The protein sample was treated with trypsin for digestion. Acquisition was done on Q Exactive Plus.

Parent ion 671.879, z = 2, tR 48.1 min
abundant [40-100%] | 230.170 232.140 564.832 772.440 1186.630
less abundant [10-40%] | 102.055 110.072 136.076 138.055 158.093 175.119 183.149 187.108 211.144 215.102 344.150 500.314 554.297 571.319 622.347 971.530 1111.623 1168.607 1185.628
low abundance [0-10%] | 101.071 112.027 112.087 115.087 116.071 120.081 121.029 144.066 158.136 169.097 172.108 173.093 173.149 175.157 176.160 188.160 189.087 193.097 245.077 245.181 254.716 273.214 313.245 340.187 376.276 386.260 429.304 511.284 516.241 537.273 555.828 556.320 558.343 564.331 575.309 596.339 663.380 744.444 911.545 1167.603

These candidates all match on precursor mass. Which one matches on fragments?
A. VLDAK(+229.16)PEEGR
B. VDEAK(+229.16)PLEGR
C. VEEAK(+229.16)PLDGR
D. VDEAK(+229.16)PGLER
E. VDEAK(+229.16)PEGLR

The answer is B, VDEAK(+229.16)PLEGR. The b and y ions that match come to 5 for A, 11 for B, 5 for C, 8 for D and 8 for E.

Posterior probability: 98%
Explained peaks: 175.119 y1 +R, 232.140 y2 +G, 571.319 y5 +PLE, 500.314 y7++ +AK(+229.16), 564.832 y8++ +E, 622.347 y9++ +D, 215.102 b2 +VD, 344.150 b3 +E, 772.440 b5 +AK(+229.16), 1111.623 b8 +PLE, 556.320 b8++, 158.093 y1-NH3, 554.297 y5-NH3, 911.545 y6-NH3, 555.828 y8-H2O++, 187.108 a2, 744.444 a5, 183.149 internal-PL-CO, 211.144 internal-PL, 245.077 internal-DE, 340.187 internal-PLE, 429.304 internal-AK(+229.16), 558.343 internal-EAK(+229.16), 102.055 imm(E), 112.087 imm(R-NH3), 230.170 intact tag